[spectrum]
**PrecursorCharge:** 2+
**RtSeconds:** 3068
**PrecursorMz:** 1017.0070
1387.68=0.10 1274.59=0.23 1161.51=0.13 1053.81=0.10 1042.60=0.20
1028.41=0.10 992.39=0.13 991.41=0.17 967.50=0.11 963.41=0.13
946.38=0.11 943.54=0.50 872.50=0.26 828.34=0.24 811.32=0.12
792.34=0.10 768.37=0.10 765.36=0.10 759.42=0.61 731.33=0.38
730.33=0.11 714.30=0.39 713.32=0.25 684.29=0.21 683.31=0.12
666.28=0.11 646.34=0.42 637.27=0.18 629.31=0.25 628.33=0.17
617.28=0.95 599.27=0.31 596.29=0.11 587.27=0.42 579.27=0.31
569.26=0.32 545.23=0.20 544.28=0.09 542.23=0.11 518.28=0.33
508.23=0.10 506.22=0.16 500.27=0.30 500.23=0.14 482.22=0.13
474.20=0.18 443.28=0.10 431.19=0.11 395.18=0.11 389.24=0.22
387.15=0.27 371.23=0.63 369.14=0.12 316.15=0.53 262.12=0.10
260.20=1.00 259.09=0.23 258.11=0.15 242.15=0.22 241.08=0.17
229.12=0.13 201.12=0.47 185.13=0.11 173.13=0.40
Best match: SIDIFNNYVALLQEELK with an aluminium ion in place of three protons (+23.958 Da); the site is not settled
Est. probability: 90%
Other contenders: none
Source protein: Peptidyl-prolyl cis-trans isomerase (Fjoh_3911, A5FCZ3)
Protein positions: 64-80
Species: Flavobacterium johnsoniae
Observed mass: 2031.999 Da
Peak labels: 173.13 a2, 185.13 int AL, 201.12 b2, 241.08 int EE-H2O, 242.15 int LQ, 258.11 int QE, 259.09 int EE, 260.20 y2, 262.12 int FN, 369.14 int QEE-H2O, 371.23 y3-H2O, 387.15 int QEE, 389.24 y3, 500.23 int LQEE, 500.27 y4-H2O, 518.28 y4, 628.33 y5-H2O, 629.31 y5-NH3, 646.34 y5, 714.30 b6, 759.42 y6, 811.32 b7-NH3, 828.34 b7, 872.50 y7, 943.54 y8, 963.41 a8, 991.41 b8, 1042.60 y9, 1161.51 b10, 1274.59 b11, 1387.68 b12

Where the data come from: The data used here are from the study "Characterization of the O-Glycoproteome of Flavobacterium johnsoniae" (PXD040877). The biological material was derived from Flavobacterium johnsoniae UW101. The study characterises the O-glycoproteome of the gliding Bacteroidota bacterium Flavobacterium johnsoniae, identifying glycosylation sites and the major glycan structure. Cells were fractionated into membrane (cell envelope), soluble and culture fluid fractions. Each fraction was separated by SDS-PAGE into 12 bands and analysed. Sample details: strain: UW101; material: soluble fraction; extract: SDS-PAGE gel bands, trypsin digest. Proteolysis: trypsin. Instrument = Orbitrap Fusion Lumos.